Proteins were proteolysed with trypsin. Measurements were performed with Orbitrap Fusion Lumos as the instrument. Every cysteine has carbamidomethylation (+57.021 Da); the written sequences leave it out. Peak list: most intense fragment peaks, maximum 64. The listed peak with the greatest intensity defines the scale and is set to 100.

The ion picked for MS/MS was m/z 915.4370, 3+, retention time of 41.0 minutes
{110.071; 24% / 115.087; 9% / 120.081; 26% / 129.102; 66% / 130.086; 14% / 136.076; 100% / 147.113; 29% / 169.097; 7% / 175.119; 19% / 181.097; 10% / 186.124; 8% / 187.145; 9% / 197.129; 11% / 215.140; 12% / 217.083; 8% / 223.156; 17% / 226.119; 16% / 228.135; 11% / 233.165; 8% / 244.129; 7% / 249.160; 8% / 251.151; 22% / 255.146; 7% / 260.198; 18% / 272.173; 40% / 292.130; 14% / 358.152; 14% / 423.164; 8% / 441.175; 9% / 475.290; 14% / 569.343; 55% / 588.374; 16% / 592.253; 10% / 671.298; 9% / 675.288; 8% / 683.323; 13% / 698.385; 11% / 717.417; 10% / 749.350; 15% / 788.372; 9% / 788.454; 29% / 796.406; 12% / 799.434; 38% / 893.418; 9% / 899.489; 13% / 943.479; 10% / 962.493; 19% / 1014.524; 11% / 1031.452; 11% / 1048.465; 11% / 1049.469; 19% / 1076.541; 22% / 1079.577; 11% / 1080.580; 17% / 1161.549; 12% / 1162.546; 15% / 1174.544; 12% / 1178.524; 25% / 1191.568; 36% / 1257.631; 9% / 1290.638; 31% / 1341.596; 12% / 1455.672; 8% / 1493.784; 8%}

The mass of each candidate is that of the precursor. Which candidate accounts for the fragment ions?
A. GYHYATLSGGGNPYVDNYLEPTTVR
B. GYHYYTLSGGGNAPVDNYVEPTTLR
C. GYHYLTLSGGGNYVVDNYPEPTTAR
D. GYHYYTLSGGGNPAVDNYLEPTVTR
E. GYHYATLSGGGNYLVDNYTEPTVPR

Candidate E, GYHYATLSGGGNYLVDNYTEPTVPR. The number of matched b and y ions is 5 for A, 5 for B, 2 for C, 2 for D and 16 for E.

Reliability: confident, 99%
Ions assigned: 175.119 [y1], 272.173 [y2], 186.124 [y3(2+)], 569.343 [y5], 698.385 [y6], 799.434 [y7], 962.493 [y8], 1076.541 [y9], 1191.568 [y10], 1290.638 [y11], 358.152 [b3], 592.253 [b5], 893.418 [b8], 1178.524 [b12], 1341.596 [b13], 671.298 [b13(2+)], 255.146 [y2-17], 228.135 [y4-17(2+)], 1174.544 [y10-17], 675.288 [b6-18], 788.372 [b7-18], 187.145 [internal TL-28], 197.129 [internal VP], 215.140 [internal TL], 110.071 [Imm-H], 136.076 [Imm-Y]